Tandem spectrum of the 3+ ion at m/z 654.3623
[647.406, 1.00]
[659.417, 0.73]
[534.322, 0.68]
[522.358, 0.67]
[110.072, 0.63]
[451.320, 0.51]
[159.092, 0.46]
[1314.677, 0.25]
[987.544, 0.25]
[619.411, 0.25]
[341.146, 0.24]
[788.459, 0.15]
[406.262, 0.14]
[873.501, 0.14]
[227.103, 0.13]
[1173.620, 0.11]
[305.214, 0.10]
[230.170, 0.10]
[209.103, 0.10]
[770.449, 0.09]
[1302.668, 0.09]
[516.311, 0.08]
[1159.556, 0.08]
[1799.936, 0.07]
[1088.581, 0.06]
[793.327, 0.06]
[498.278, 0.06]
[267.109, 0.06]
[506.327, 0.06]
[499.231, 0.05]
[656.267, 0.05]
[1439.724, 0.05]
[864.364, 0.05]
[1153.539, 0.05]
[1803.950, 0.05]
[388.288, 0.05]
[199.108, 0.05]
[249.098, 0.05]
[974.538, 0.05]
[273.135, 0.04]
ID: [TMTpro]-TQIPENWEHAK[TMTpro] (0.99)
Calculated monoisotopic mass: 1960.0664 Da
Protein match: Dystrophin (DMD, P11532)
Position in protein: 2130-2140
Organism: Homo sapiens
Precursor neutral mass: 1960.065 Da
Residues whose order the peaks leave open: P4-E5
Marked peaks:
110.072 → Imm-H
159.092 → Imm-W
199.108 → int PE-CO
209.103 → int HA
227.103 → int PE
249.098 → int EH-H2O
267.109 → int EH
305.214 → whole tag
341.146 → int PEN
406.262 → b1
451.320 → y1
506.327 → a2
516.311 → b2-H2O
522.358 → y2
534.322 → b2
619.411 → a3
647.406 → b3
656.267 → int PENWE
659.417 → y3
770.449 → y4-H2O
788.459 → y4
793.327 → int PENWEH
873.501 → b5
974.538 → y5
987.544 → b6
1088.581 → y6
1173.620 → b7
1302.668 → b8
1314.677 → y8
1439.724 → b9

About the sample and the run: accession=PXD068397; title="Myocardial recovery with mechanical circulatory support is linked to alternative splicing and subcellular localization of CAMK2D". Species sampled: Homo sapiens. Protease used: trypsin. Acquired on Q Exactive HF-X. Peaks come from MaxQuant's processed lists, in which most multiply charged fragments are given as 1+.